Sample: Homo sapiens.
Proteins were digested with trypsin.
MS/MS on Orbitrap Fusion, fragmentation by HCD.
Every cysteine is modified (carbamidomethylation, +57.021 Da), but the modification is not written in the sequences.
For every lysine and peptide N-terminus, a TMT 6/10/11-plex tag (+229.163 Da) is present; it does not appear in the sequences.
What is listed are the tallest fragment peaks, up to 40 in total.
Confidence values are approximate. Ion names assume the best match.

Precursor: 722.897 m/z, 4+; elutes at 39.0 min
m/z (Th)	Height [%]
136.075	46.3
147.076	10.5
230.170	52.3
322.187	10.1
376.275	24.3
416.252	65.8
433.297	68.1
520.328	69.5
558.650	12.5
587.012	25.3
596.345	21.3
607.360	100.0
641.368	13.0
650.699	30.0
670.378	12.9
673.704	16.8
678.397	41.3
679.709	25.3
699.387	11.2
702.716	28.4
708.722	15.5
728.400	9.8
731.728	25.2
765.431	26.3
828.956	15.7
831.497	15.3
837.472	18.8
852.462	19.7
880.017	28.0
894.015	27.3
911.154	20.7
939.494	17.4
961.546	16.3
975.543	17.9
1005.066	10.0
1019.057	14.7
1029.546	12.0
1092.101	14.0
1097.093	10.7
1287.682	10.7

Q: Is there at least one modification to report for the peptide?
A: Negative.

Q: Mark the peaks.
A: {"y1": 376.275, "y2": 433.297, "y3": 520.328, "y4": 607.360, "y5": 678.397, "y6": 765.431, "y7": 852.462, "y8": 939.494, "y18(2+)": 1029.546, "b3": 831.497, "b3(2+)": 416.252, "b11(2+)": 837.472, "b11(3+)": 558.650, "b12(2+)": 894.015, "b12(3+)": 596.345, "b13(2+)": 975.543, "b13(3+)": 650.699, "b14(2+)": 1019.057, "b14(3+)": 679.709, "b15(3+)": 708.722, "b11-NH3(2+)": 828.956, "b16-H2O(2+)": 1097.093, "immonium Y": 136.075, "cleaved tag": 230.170}

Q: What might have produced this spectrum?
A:
* KEDLFGRPSQGLYSSSASSGK, probability 99%